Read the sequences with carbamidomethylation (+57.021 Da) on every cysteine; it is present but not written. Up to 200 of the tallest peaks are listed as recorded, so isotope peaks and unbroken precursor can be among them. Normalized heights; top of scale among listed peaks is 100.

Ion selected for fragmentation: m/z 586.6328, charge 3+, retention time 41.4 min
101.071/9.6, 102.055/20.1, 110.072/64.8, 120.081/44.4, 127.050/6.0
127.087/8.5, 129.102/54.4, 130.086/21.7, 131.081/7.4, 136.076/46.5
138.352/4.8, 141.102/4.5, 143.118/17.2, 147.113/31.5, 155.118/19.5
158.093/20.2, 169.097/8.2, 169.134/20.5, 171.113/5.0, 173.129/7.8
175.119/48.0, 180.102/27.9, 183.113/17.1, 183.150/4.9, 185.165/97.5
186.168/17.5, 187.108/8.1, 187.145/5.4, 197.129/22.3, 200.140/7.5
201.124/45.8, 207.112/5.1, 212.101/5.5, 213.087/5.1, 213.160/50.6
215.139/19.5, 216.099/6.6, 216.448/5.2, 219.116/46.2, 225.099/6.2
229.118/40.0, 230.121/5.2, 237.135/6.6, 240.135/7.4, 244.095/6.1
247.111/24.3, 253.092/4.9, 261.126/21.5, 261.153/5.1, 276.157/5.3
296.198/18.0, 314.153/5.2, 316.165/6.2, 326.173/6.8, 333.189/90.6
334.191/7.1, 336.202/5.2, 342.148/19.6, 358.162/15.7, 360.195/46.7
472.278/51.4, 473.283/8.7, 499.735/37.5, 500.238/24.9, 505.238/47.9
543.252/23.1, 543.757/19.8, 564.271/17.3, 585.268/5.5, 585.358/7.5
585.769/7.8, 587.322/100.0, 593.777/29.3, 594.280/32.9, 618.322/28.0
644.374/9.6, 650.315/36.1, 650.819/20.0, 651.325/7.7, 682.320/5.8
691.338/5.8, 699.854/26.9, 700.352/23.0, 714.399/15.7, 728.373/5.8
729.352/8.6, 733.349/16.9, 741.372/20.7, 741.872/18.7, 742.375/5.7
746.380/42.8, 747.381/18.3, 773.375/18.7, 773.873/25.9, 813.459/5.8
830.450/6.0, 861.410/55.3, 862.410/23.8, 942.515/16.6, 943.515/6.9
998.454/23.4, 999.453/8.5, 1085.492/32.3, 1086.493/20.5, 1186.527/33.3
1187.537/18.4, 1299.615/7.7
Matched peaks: 175.12 [y1], 333.19 [y3], 505.24 [y5], 618.32 [y6], 746.38 [y7], 861.41 [y8], 499.74 [y9^2+], 1085.49 [y10], 543.25 [y10^2+], 593.78 [y11^2+], 650.32 [y12^2+], 699.85 [y13^2+], 773.38 [y14^2+], 213.16 [b2], 360.20 [b3], 158.09 [y1-NH3], 316.17 [y3-NH3], 216.10 [y4-NH3^2+], 728.37 [y7-H2O], 729.35 [y7-NH3], 691.34 [y13-NH3^2+], 741.37 [y14-CH4SO^2+], 296.20 [b3-CH4SO], 185.17 [a2], 143.12 [int LG-CO], 171.11 [int LG], 187.15 [int LT-CO], 197.13 [int LT-H2O], 215.14 [int LT], 219.12 [int M[Oxidation]V-CO], 225.10 [int SH], 244.10 [int DQ], 247.11 [int M[Oxidation]V], 253.09 [int HD], 261.13 [int LM[Oxidation]], 473.28 [int LM[Oxidation]VL], 101.07 [imm(Q)], 110.07 [imm(H)], 186.17 [a2 M+1], 334.19 [y3 M+1], 500.24 [y9^2+ M+1], 543.76 [y10^2+ M+1], 594.28 [y11^2+ M+1], 650.82 [y12^2+ M+1], 651.33 [y12^2+ M+2], 700.35 [y13^2+ M+1], 741.87 [y14-CH4SO^2+ M+1], 742.38 [y14-CH4SO^2+ M+2], 747.38 [y7 M+1], 773.87 [y14^2+ M+1], 862.41 [y8 M+1], 1086.49 [y10 M+1]
Likeliest peptide: VLM[Oxidation]VLTSHDQLGDTGR, probability 99%
Calculated monoisotopic mass: 1756.8778 Da | Explained intensity: 59% | Bonds covered: 12 of 15 | Measured neutral mass: 1756.877 Da | Order taken from the database: V1-L2, G12-D13, T14-G15

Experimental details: The sample was digested using trypsin. The mass spectrometer used was Q Exactive HF, with HCD as the fragmentation method.